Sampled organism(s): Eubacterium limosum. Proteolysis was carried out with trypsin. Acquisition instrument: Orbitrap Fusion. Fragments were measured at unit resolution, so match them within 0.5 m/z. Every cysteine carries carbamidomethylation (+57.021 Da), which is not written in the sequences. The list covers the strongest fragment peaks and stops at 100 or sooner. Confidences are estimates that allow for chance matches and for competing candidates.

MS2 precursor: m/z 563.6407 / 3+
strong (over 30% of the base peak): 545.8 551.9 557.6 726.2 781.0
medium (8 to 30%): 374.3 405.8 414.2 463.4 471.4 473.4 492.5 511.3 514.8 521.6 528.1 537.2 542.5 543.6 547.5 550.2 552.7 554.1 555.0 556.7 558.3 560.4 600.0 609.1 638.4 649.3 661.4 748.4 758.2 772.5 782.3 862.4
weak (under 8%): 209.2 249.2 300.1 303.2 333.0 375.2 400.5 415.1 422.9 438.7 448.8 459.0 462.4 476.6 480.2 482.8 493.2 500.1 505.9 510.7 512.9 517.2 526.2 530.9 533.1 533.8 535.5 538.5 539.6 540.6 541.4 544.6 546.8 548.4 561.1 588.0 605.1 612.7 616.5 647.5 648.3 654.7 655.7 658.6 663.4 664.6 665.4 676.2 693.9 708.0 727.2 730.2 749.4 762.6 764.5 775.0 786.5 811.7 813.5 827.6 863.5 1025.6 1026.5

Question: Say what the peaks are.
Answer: 303.2 -> y2 | 374.3 -> y3 | 375.2 -> y3 isotope | 414.2 -> b4 or b7++ | 471.4 -> b8++ | 473.4 -> y4 | 514.8 -> b9++ | 557.6 -> precursor-H2O+++ | 560.4 -> y5 | 600.0 -> b11-H2O++ | 609.1 -> b11++ | 638.4 -> y11++ | 661.4 -> y6 | 664.6 -> b6 | 748.4 -> y7 | 749.4 -> y7 isotope | 758.2 -> b14++ | 781.0 -> y14++ | 827.6 -> b7 | 862.4 -> y8 | 863.5 -> y8 isotope | 1025.6 -> y9 | 1026.5 -> y9 isotope

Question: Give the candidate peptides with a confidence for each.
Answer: {"KSVVHLYNSTSVAQR": "near certain"}